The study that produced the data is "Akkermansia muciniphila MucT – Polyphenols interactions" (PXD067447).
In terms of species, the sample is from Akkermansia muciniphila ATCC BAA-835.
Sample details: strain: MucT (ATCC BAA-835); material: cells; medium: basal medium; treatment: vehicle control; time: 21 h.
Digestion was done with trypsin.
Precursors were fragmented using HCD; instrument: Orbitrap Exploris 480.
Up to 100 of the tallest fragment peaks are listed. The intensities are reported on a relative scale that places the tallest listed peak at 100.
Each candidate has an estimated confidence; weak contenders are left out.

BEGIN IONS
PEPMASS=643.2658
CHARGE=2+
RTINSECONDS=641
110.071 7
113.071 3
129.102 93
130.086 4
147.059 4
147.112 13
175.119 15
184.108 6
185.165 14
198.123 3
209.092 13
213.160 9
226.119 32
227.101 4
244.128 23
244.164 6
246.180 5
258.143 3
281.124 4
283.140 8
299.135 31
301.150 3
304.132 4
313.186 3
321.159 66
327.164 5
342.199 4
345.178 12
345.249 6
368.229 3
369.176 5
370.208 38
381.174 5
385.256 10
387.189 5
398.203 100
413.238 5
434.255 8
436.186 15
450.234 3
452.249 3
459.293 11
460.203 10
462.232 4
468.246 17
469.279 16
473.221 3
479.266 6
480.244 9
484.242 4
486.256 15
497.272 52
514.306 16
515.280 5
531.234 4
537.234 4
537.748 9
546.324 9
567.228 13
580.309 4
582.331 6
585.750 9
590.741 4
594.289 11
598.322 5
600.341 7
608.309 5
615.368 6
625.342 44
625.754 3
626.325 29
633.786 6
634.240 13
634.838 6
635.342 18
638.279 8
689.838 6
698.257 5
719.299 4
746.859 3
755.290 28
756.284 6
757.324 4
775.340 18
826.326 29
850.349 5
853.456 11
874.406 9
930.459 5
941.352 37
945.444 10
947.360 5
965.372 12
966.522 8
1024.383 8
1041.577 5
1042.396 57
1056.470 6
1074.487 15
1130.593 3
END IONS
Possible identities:
#1 DKTDAGMMDC(+71.04)K (0.90)
Formula: C49H84N14O20S3; Mass error: +1.7 ppm; Matched intensity: 38%; Backbone bonds with an ion: 10 of 10; Source protein: Elongation factor Ts (tsf, B2UPX5); Precursor neutral mass: 1284.517 Da
Annotated peaks:
mz,ion
129.10,y1-H2O+
130.09,y1-NH3+
147.11,y1+
226.12,b2-H2O+
227.10,b2-NH3+
244.13,b2+
304.13,y2-NH3+
321.16,y2+
327.16,b3-H2O+
345.18,b3+
436.19,y3+
460.20,b4+
531.23,b5+
567.23,y4+
585.75,y10++
698.26,y5+
719.30,b7+
755.29,y6+
826.33,y7+
850.35,b8+
941.35,y8+
947.36,b9-H2O+
965.37,b9+
1024.38,y9-H2O+
1042.40,y9+